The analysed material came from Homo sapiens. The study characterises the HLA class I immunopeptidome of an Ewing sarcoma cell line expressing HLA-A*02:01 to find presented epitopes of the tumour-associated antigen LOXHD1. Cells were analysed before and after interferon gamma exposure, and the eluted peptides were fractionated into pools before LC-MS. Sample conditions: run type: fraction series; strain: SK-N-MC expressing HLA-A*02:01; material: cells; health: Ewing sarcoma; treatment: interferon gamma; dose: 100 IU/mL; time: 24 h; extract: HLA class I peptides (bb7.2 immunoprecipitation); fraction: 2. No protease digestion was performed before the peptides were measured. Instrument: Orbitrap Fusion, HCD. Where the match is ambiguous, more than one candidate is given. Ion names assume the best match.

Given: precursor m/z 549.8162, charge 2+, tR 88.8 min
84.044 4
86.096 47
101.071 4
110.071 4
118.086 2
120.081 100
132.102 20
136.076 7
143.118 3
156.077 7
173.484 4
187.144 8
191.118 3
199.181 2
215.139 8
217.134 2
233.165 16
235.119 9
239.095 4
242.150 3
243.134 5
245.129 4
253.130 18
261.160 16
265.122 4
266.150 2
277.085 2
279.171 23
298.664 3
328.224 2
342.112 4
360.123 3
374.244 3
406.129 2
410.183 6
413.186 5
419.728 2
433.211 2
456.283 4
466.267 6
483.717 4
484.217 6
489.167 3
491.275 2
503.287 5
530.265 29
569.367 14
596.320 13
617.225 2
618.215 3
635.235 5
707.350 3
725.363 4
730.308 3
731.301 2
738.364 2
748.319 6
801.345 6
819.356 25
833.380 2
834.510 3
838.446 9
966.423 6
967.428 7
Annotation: 84.044 -> imm(Q-NH3), 86.096 -> imm(L/I), 101.071 -> imm(Q), 118.086 -> y1, 187.144 -> a2, 215.139 -> b2, 265.122 -> y2, 266.150 -> PPA internal, 328.224 -> b3, 413.186 -> PPAM(+15.99) internal, 433.211 -> y4, 456.283 -> b4, 466.267 -> y5-CH4SO, 530.265 -> y5, 569.367 -> b5, 834.510 -> b8
Sequences that fit: {"TLLQLPPAM(+15.99)V": 0.99}
Modifications: oxidation on M9; Chemical formula: C50H87N11O14S; Error: +2.2 ppm; Explained intensity: 26%; Backbone bonds with an ion: 7 of 9; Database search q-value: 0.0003; Species: Homo sapiens